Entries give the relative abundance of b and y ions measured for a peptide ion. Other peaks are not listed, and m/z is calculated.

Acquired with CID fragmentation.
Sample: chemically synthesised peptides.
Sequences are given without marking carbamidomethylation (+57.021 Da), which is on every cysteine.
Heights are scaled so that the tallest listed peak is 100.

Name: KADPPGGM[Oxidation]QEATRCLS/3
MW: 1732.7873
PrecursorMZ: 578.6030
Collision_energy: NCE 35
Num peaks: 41
200.139 1 b2
219.134 2 y2
255.140 1 b5^2+
268.136 1 y4^2+
312.161 1 b7^2+
315.166 18 b3
354.179 1 y6^2+
379.165 5 y3
385.679 5 b8^2+
412.219 4 b4
418.700 1 y7^2+
449.708 9 b9^2+
482.729 5 y8^2+
509.272 2 b5
514.229 40 b10^2+
535.266 8 y4
549.748 31 b11^2+
556.247 7 y9^2+
566.293 22 b6
600.272 13 b12^2+
613.269 1 y11^2+
623.315 3 b7
636.313 13 y5
661.795 5 y12^2+
678.322 28 b13^2+
707.350 20 y6
710.321 16 y13^2+
758.338 100 b14^2+
767.835 2 y14^2+
770.350 6 b8
803.353 3 y15^2+
814.880 98 b15^2+
836.393 4 y7
898.409 1 b9
964.452 2 y8
1027.451 1 b10
1111.487 1 y9
1199.536 1 b12
1225.530 1 y11
1322.583 1 y12
1355.637 1 b13

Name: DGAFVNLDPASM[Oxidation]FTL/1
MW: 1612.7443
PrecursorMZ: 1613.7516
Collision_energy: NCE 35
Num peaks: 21
490.230 1 b5
527.253 1 y4
604.273 1 b6
614.285 4 y5
685.323 2 y6
717.357 4 b7
782.375 100 y7
832.384 5 b8
897.402 29 y8
929.436 1 b9
1000.473 13 b10
1010.486 7 y9
1087.505 7 b11
1124.529 18 y10
1223.598 6 y11
1234.541 12 b12
1370.666 5 y12
1381.609 11 b13
1441.703 1 y13
1482.657 7 b14
1498.725 2 y14

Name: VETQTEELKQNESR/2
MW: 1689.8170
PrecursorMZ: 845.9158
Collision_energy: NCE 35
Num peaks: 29
262.151 12 y2
330.166 3 b3
391.194 3 y3
458.225 3 b4
502.262 1 y8^2+
505.237 22 y4
559.272 3 b5
566.783 1 y9^2+
617.307 7 y10^2+
633.295 51 y5
681.336 5 y11^2+
688.315 6 b6
715.344 2 b12^2+
731.860 100 y12^2+
761.390 56 y6
796.382 14 y13^2+
817.357 5 b7
874.474 38 y7
930.441 13 b8
1003.517 43 y8
1058.536 3 b9
1132.559 32 y9
1186.595 9 b10
1233.607 30 y10
1300.638 3 b11
1361.666 2 y11
1429.681 14 b12
1462.713 5 y12
1516.713 1 b13

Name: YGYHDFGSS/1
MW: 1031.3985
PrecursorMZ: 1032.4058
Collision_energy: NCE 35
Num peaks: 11
384.155 1 b3
397.172 1 y4
512.199 1 y5
521.214 22 b4
636.241 62 b5
649.258 34 y6
783.310 100 b6
812.321 20 y7
840.331 45 b7
869.342 4 y8
927.363 79 b8

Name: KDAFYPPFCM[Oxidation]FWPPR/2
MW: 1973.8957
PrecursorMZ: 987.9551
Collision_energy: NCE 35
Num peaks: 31
315.166 2 b3
369.224 8 y3
410.205 1 b7^2+
462.235 3 b4
505.223 1 y7^2+
555.304 1 y4
625.298 24 b5
627.283 2 y9^2+
637.273 1 b10^2+
675.810 11 y10^2+
702.372 5 y5
710.807 3 b11^2+
722.351 3 b6
757.341 8 y11^2+
819.404 3 b7
849.408 5 y6
852.373 21 b13^2+
900.899 7 b14^2+
923.908 34 y14^2+
966.472 27 b8
1009.438 3 y7
1126.503 5 b9
1156.507 1 y8
1253.559 12 y9
1350.612 100 y10
1420.606 2 b11
1513.676 11 y11
1606.686 12 b12
1660.744 2 y12
1731.781 2 y13
1846.808 2 y14

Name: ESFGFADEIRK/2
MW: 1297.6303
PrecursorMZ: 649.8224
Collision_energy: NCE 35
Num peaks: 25
217.082 2 b2
303.214 15 y2
330.687 1 y5^2+
364.150 3 b3
366.206 2 y6^2+
416.298 20 y3
421.172 6 b4
439.740 10 y7^2+
468.251 26 y8^2+
541.785 100 y9^2+
545.341 67 y4
568.240 9 b5
576.770 6 b10^2+
585.301 67 y10^2+
639.277 3 b6
660.367 30 y5
731.405 83 y6
754.304 14 b7
878.473 26 y7
883.347 2 b8
935.495 40 y8
996.431 2 b9
1082.563 9 y9
1152.532 17 b10
1169.595 42 y10

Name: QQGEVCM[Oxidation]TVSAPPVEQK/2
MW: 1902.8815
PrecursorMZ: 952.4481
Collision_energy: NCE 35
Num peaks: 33
275.171 1 y2
314.146 1 b3
404.214 4 y3
428.232 1 y8^2+
443.188 1 b4
503.282 1 y4
542.257 2 b5
600.335 3 y5
681.823 1 y12^2+
697.388 100 y6
702.288 1 b6
731.357 1 y13^2+
768.425 11 y7
824.389 2 y15^2+
849.323 1 b7
855.457 26 y8
888.419 1 y16^2+
954.525 1 y9
1049.439 6 b9
1055.573 5 y10
1136.471 3 b10
1202.609 3 y11
1207.508 20 b11
1304.561 1 b12
1362.639 7 y12
1401.614 1 b13
1461.708 2 y13
1500.682 2 b14
1590.750 1 y14
1629.725 1 b15
1647.772 1 y15
1757.783 1 b16
1775.830 1 y16

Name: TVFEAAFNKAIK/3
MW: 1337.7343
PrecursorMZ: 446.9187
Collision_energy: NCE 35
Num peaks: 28
147.113 1 y1
166.121 1 y3^2+
201.123 100 b2
230.168 1 y4^2+
260.197 1 y2
287.190 1 y5^2+
331.234 1 y3
348.192 4 b3
360.724 2 y6^2+
396.242 2 y7^2+
431.761 23 y8^2+
459.329 1 y4
477.234 1 b4
496.282 25 y9^2+
504.761 1 b9^2+
548.271 1 b5
573.372 1 y5
596.822 1 b11^2+
619.309 24 b6
619.351 24 y11^2+
720.440 1 y6
766.377 1 b7
791.477 1 y7
862.515 3 y8
880.420 1 b8
991.557 1 y9
1008.515 1 b9
1079.552 1 b10

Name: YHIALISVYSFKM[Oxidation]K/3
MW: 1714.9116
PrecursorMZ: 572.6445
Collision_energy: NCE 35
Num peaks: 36
243.129 1 b4^2+
285.159 1 y4^2+
294.148 2 y2
301.130 28 b2
328.675 1 y5^2+
356.213 1 b6^2+
399.729 1 b7^2+
410.207 6 y6^2+
414.214 11 b3
422.243 1 y3
449.263 1 b8^2+
459.741 3 y7^2+
485.251 2 b4
503.257 4 y8^2+
530.795 1 b9^2+
559.799 5 y9^2+
574.311 1 b10^2+
598.335 3 b5
616.341 6 y10^2+
651.860 33 y11^2+
656.344 9 y5
708.402 100 y12^2+
711.419 4 b6
776.931 4 y13^2+
785.410 2 b13^2+
798.451 3 b7
819.407 11 y6
897.519 3 b8
918.475 2 y7
1005.507 3 y8
1060.583 1 b9
1118.591 1 y9
1147.615 1 b10
1231.676 1 y10
1302.713 1 y11
1422.778 1 b12

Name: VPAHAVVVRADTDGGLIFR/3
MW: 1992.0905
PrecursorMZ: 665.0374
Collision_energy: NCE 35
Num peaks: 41
197.128 3 b2
218.139 1 y3^2+
268.166 3 b3
288.169 2 b6^2+
303.192 1 y5^2+
322.187 2 y2
331.703 1 y6^2+
387.237 2 b8^2+
389.216 1 y7^2+
405.224 7 b4
435.271 3 y3
465.288 5 b9^2+
476.262 14 b5
497.254 2 y9^2+
532.772 5 y10^2+
548.355 5 y4
558.320 26 b11^2+
575.330 9 b6
605.377 3 y5
610.823 9 y11^2+
660.357 2 y12^2+
662.398 2 y6
674.398 5 b7
709.891 13 y13^2+
759.425 73 y14^2+
777.425 5 y7
779.920 3 b16^2+
794.944 100 y15^2+
836.462 8 b17^2+
863.473 42 y16^2+
878.473 17 y8
898.992 63 y17^2+
909.997 6 b18^2+
929.568 4 b9
947.518 20 y18^2+
993.500 3 y9
1000.605 1 b10
1064.537 4 y10
1115.632 1 b11
1216.680 1 b12
1319.707 1 y12